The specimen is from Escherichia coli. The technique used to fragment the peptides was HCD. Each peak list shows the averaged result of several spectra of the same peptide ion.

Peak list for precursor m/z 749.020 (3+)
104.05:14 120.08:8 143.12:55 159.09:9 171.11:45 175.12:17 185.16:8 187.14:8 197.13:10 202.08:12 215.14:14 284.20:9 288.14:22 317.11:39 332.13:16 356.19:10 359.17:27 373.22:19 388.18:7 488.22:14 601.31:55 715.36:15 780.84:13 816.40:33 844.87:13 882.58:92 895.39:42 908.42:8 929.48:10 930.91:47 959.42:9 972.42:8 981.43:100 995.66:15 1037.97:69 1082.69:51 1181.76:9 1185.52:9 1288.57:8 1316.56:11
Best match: AVITATQMMESMITNPMPTR plus a sodium ion in place of a proton (+21.982 Da), site not determined, 99%
Protein match: Pyruvate kinase II (pykA, P21599); Protein positions: 279-298; Species: Escherichia coli
Ion assignments: 104.05 imm M, 143.12 a2+, 171.11 b2+, 175.12 y1+, 187.14 internal IT-CO, 197.13 internal IT-H2O, 215.14 internal IT, 284.20 b3+, 356.19 y3-NH3+, 373.22 y3+, 601.31 y5+, 715.36 y6+, 780.84 y13++, 844.87 y14++, 895.39 y15++, 929.48 y8+, 930.91 y16++, 972.42 y17-H2O++, 981.43 y17++, 1037.97 y18++, 1185.52 b11+, 1288.57 a12+, 1316.56 b12+